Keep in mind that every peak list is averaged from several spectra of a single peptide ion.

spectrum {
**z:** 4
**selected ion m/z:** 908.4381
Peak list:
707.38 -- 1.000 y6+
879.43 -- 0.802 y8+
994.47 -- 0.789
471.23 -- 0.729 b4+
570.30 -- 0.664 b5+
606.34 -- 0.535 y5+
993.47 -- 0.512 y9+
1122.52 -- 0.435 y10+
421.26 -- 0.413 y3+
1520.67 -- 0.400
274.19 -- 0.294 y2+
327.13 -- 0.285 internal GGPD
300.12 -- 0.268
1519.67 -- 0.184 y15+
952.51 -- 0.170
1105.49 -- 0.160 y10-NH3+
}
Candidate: GWQVVKPGTVATDTVVN(deam)TGAEGGPDAENGDTGQFVR (0.75) or GWQVVKPGTVATDTVVNTGAEGGPDAEN(deam)GDTGQFVR (0.15)
The site of the modification is ambiguous.
Protein's organism: Escherichia coli

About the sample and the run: Sample origin: Escherichia coli. The fragmentation method was HCD.